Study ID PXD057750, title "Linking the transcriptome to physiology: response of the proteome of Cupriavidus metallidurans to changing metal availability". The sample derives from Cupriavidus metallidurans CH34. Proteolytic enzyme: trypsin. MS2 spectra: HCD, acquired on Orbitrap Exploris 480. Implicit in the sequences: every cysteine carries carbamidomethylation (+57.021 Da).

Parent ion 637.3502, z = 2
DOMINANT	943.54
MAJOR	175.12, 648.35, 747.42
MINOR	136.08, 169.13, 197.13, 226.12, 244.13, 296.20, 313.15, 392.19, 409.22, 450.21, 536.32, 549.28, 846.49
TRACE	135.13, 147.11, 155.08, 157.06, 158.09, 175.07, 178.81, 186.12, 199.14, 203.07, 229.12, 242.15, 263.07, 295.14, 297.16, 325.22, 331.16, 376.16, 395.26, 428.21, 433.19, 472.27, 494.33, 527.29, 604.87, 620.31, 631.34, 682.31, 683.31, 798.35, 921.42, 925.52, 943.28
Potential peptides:
#1 SDKPVVVVGSMR [99%]
Matched intensity: 81%; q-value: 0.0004; Taxon: Cupriavidus metallidurans; Residues the ladder does not order: S1-D2, G9-M11
Interpreted peaks: y1-NH3 = 158.09 | int. PV-CO = 169.13 | a2 = 175.07 | y1 = 175.12 | int. PV = 197.13 | int. VV = 199.14 | b2 = 203.07 | int. DK = 244.13 | int. PVV = 296.20 | b3-H2O = 313.15 | int. KPV = 325.22 | b3 = 331.16 | y3-NH3 = 376.16 | int. PVVV = 395.26 | b4 = 428.21 | y4-NH3 = 433.19 | y4 = 450.21 | y9^2 = 472.27 | int. PVVVV = 494.33 | y10^2 = 536.32 | y5 = 549.28 | y6 = 648.35 | y7 = 747.42 | y8 = 846.49 | y9-H2O = 925.52 | y9 = 943.54